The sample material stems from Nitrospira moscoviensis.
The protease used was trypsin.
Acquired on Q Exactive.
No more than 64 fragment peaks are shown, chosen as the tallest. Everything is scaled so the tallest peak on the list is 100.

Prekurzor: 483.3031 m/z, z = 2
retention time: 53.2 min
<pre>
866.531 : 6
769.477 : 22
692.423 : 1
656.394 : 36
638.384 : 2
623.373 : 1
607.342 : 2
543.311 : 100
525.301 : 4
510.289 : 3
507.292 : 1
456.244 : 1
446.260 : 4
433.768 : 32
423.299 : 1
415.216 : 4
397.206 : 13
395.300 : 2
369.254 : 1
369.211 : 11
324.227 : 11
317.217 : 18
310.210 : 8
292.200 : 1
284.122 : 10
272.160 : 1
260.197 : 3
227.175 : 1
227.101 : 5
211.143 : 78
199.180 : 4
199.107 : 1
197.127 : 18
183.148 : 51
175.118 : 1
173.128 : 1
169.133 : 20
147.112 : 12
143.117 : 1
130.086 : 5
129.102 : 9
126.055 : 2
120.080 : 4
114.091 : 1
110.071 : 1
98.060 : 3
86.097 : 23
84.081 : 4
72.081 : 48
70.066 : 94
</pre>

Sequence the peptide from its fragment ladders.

For precursor m/z 483.3031 and charge 2+: neutral mass 964.592 Da.

The y ions, taken from the C-terminus, build up from water plus a proton (19.018):
y1 147.112: +128.094 = K
y2 260.197: +113.085 = L/I
y3 317.217: +57.020 = G
y4 446.260: +129.043 = E
y5 543.311: +97.051 = P
y6 656.394: +113.083 = L/I
y7 769.477: +113.083 = L/I
y8 866.531: +97.054 = P
Going from the last y ion to the whole peptide (MH+): 99.07 = V

b series, N-terminal residue first, counted from a proton (1.007):
b2 197.127: +196.120 = a mass that would fit P + V
b3 310.210: +113.083 = L/I

With a calculated mass of 964.596 Da, VPLIPEGLK is the matched peptide. Note that the steps do not separate L from I.

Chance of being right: 0.99
Annotation: 147.112 y1; 260.197 y2; 317.217 y3; 446.260 y4; 543.311 y5; 272.160 y5++; 656.394 y6; 769.477 y7; 866.531 y8; 433.768 y8++; 197.127 b2; 310.210 b3; 129.102 y1-H2O; 130.086 y1-NH3; 525.301 y5-H2O; 638.384 y6-H2O; 292.200 b3-H2O; 169.133 a2; 183.148 internal-PL-CO; 199.107 internal-PE-CO; 199.180 internal-LI-CO; 211.143 internal-PL; 227.101 internal-PE; 227.175 internal-LI; 284.122 internal-PEG; 324.227 internal-PLI; 397.206 internal-IPEG; 607.342 internal-PLIPEG; 70.066 Imm-P; 72.081 Imm-V; 84.081 Imm-K-NH3; 86.097 Imm-L/I